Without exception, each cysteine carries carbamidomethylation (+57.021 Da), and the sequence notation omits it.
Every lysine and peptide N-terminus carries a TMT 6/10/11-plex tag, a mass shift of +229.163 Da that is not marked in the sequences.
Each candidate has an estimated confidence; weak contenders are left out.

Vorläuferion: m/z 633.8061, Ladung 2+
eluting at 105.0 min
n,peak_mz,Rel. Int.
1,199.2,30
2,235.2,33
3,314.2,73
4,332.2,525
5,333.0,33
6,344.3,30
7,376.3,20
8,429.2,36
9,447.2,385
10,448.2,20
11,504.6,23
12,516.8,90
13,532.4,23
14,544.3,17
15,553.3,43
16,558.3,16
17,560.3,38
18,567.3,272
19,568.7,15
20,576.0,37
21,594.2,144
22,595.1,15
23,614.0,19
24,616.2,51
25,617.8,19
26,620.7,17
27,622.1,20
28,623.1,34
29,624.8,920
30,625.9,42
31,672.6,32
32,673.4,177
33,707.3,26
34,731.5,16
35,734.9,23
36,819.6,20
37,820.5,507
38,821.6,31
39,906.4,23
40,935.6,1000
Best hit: SNEIFDPTD (almost certain)
PTMs: only the fixed ones; Molecular formula: C52[13C]4H84N11[15N]O21; Calculated mass: 1265.5979 Da; Mass error: -0.2 ppm; Backbone bonds with an ion: 5 of 8; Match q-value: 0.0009; From protein: Pyruvate:ferredoxin oxidoreductase (PAPYR_12211, A0ABQ8U3W5); Position in protein: 1505-1513; Organism: Paratrimastix pyriformis; Termini: one end was not made by the enzyme
Peak assignments: b6 935.6, precursor-H2O(2+) 624.8, y3 332.2, b5 820.5, y4 447.2, b4 673.4, y5 594.2, y3-H2O 314.2, b3 560.3, y4-H2O 429.2, y2 235.2, b5 M+1 821.6, y6 707.3, a3 532.4, y4 M+1 448.2, y5 M+1 595.1

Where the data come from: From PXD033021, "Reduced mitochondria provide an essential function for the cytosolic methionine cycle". Biological source: Paratrimastix pyriformis. Conditions of this sample: material: cells; tmt channels: differential centrifugation subcellular fractions (LOPIT). Proteins were cut into peptides with trypsin. MS instrument: Orbitrap Fusion | fragmentation: CID. Fragments were measured at unit resolution, so match them within 0.5 m/z.